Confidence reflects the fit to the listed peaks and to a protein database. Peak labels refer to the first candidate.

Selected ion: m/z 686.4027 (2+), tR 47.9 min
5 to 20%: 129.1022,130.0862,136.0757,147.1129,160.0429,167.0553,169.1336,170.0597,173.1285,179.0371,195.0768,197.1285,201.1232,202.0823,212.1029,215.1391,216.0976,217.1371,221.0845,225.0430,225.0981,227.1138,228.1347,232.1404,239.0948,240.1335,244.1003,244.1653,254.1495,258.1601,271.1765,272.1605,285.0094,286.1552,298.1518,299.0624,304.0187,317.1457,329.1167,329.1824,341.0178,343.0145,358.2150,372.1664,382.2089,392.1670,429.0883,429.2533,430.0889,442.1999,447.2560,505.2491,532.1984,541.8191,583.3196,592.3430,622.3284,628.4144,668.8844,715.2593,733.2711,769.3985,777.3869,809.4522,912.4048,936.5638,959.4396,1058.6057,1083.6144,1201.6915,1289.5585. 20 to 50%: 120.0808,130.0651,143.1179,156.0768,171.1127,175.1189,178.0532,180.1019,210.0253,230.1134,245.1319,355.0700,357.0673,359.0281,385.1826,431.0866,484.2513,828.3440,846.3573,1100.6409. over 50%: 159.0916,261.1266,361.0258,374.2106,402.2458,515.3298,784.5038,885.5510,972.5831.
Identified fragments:
m/z 175.1189: y1
m/z 232.1404: y2
m/z 402.2458: y4
m/z 515.3298: y5
m/z 628.4144: y6
m/z 784.5038: y8
m/z 885.5510: y9
m/z 972.5831: y10
m/z 1100.6409: y11
m/z 1201.6915: y12
m/z 171.1127: b2
m/z 272.1605: b3
m/z 1083.6144: y11-NH3
m/z 541.8191: y11-H2O^2
m/z 592.3430: y12-H2O^2
m/z 254.1495: b3-H2O
m/z 382.2089: b4-H2O
m/z 143.1179: a2
m/z 244.1653: a3
m/z 228.1347: int(GLG)
m/z 317.1457: int(TQS)
Best hit: GLTQSTVGIIGLGR [0.99]
PTMs: none | Error: +2.0 ppm | Bonds covered: 10 of 13 | Source protein: Glyoxylate reductase/hydroxypyruvate reductase (GRHPR, Q9UBQ7) | Precursor neutral mass: 1370.791 Da | Specificity: one end was not made by the enzyme | Order not shown by the fragments: G1-L2, V7-G8, G11-L12

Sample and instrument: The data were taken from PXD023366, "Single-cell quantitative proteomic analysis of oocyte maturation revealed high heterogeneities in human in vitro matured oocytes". The sample was taken from Homo sapiens. Recorded for this sample: material: oocyte (single cell); time: germinal vesicle stage; treatment: none (immature). The digestion used trypsin. Instrument = Q Exactive HF; fragmentation = HCD.